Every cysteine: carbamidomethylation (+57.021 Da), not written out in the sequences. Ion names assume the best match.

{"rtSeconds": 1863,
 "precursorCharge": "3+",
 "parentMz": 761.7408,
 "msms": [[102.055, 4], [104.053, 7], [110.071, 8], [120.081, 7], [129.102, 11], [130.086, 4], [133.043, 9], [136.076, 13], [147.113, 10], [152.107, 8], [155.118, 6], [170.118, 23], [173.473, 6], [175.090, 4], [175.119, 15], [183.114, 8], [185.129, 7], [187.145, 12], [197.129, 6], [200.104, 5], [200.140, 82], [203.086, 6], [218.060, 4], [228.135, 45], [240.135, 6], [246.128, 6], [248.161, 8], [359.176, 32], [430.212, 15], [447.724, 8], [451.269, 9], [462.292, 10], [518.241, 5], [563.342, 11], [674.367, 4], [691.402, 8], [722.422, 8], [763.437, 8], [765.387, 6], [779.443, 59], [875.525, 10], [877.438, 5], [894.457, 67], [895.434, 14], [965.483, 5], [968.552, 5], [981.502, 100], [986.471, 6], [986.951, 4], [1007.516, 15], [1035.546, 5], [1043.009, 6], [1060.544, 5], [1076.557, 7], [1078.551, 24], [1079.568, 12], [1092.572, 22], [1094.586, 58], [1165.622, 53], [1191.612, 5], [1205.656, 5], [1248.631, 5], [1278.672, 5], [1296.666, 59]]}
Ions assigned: y1 at 147.113 | y2 at 248.161 | y3 at 462.292 | y4 at 563.342 | y5 at 691.402 | y7 at 875.525 | y8 at 1035.546 | y9 at 1092.572 | y10 at 1205.656 | b4 at 451.269 | b7 at 765.387 | b8++ at 447.724 | b9 at 1007.516 | b10 at 1078.551 | y1-H2O at 129.102 | y1-NH3 at 130.086 | y5-NH3 at 674.367 | y19-H2O++ at 1076.557 | b2-H2O at 197.129 | b10-H2O at 1060.544 | a2 at 187.145 | Imm-E at 102.055 | Imm-H at 110.071 | Imm-C(cam) at 133.043
Proposed peptide: LTVHEGQELALGCLAQTK(hib)TK
Confidence: 90%
Calculated mass: 2282.1940 Da
Measured neutral mass: 2282.201 Da

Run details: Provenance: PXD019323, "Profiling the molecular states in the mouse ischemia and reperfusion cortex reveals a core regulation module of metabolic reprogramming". Source organism: Mus musculus. Protease used: trypsin. Mass spectrometer: Q Exactive Plus. Fragmentation method: HCD.